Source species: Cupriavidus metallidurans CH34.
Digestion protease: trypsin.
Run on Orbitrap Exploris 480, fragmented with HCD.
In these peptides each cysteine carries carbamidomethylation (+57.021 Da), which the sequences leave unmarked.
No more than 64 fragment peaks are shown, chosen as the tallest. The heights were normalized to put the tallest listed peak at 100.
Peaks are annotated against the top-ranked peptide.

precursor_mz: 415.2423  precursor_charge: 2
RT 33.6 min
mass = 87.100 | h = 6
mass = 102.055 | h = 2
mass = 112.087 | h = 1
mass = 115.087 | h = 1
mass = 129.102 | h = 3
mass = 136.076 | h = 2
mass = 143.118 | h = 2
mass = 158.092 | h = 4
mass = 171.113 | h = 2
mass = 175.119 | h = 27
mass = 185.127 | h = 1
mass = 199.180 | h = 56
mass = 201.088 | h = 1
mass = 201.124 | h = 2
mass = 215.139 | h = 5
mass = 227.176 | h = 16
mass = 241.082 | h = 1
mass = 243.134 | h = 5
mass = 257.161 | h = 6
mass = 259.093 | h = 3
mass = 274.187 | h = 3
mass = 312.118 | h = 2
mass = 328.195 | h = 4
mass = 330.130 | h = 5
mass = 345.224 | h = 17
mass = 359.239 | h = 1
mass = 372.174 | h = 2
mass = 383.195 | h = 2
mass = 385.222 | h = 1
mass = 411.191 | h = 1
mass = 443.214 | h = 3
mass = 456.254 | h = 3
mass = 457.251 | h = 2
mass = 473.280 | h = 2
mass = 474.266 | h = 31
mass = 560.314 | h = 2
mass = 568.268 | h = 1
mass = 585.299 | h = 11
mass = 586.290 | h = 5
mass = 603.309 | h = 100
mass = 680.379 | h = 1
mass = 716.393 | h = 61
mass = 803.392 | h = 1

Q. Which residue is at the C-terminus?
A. Arginine [R].

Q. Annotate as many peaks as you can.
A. y1 = 175.119, y2 = 274.187, y3 = 345.224, y4 = 474.266, y5 = 603.309, y6 = 716.393, b2 = 227.176, y1-17 = 158.092, y2-17 = 257.161, y3-17 = 328.195, y4-18 = 456.254, y5-18 = 585.299, a2 = 199.180, int. AV-28 = 143.118, int. AV = 171.113, int. EA = 201.088, int. LE-28 = 215.139, int. EE-18 = 241.082, int. LE = 243.134, int. EE = 259.093, int. EEA-18 = 312.118, int. EEA = 330.130, int. LEE = 372.174, int. LEEA = 443.214, imm. E = 102.055, imm. R-17 = 112.087

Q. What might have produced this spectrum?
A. ILEEAVR (very high)

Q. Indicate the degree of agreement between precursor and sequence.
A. The error is -0.6 ppm, given a calculated m/z of 415.2425.